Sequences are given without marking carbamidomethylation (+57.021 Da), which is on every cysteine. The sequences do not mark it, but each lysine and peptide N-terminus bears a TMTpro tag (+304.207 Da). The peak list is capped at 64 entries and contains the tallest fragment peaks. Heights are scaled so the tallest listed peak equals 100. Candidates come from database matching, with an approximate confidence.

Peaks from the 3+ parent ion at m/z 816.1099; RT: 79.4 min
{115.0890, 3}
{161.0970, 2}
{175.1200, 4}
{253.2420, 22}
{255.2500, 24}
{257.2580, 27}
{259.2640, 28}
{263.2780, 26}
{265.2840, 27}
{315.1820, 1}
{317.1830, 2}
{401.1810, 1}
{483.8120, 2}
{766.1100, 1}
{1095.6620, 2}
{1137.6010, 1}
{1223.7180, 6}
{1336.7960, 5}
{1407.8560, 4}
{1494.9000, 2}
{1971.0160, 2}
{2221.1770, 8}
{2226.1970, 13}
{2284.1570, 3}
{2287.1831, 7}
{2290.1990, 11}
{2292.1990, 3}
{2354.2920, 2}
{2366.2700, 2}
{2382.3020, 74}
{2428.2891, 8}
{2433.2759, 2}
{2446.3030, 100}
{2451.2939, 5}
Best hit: KTQEQLASEM[Oxidation]AELTSR - probable
Modifications: oxidation on M10
Monoisotopic mass: 2445.3030 Da
Order not shown by the fragments: K1-Q3, E9-E12, L13-S15
Peak assignments: y_1 at 175.1200, b_3++ at 483.8120, b_4 at 1095.6620, b_5 at 1223.7180, b_6 at 1336.7960, b_7 at 1407.8560, b_8 at 1494.9000, b_12 at 1971.0160, precursor at 2446.3030

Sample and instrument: The sample was sourced from Cricetulus griseus. Recorded for this sample: run type: fraction series; strain: CHO-K1 GS; material: cells; extract: tryptic peptides, high pH reversed-phase fraction; fraction: fraction 3. The digest was prepared with trypsin. The instrument was timsTOF Pro.